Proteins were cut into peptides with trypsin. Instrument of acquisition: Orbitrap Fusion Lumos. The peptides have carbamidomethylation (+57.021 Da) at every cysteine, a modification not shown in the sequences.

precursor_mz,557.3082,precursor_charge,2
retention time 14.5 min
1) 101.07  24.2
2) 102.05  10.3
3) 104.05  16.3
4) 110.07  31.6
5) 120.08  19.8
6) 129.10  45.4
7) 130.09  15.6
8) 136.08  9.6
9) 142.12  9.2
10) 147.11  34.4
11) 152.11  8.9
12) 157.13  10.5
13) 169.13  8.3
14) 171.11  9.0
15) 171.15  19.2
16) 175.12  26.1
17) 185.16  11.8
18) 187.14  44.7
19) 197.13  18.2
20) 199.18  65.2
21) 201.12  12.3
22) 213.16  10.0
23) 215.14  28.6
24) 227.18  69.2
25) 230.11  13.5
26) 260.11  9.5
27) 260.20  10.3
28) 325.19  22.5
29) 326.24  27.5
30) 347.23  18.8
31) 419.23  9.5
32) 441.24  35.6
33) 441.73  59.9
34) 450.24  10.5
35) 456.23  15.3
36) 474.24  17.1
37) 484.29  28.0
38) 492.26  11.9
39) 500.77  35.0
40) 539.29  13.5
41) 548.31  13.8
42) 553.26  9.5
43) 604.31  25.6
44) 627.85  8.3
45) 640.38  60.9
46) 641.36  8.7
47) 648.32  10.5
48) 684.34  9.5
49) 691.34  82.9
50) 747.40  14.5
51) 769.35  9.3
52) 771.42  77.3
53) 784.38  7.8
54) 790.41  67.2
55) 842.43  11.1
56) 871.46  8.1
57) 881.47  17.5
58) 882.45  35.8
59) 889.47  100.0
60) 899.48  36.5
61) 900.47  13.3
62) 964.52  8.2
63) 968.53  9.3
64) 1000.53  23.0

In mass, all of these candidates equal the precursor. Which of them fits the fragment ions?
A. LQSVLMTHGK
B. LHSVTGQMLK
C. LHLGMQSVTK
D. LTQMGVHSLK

Candidate D. Match counts for b and y ions: 3 for A, 4 for B, 4 for C and 12 for D.

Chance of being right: 0.99
Matched peaks: 771.42 (y7), 640.38 (y6), 441.73 (y8-NH3^2+), 129.10 (y1-H2O), 187.14 (a2), 899.48 (y8), 882.45 (y8-NH3), 441.24 (y8-H2O^2+), 500.77 (y9^2+), 147.11 (y1), 110.07 (immonium H), 215.14 (b2), 484.29 (y4), 101.07 (immonium Q), 1000.53 (y9), 325.19 (b3-H2O), 347.23 (y3), 197.13 (b2-H2O), 881.47 (y8-H2O), 474.24 (b4), 104.05 (immonium M), 130.09 (y1-NH3), 456.23 (b4-H2O), 548.31 (parent-H2O^2+), 230.11 (int TQ), 201.12 (int SL), 492.26 (y9-NH3^2+), 450.24 (y8^2+), 260.20 (y2), 260.11 (int QM)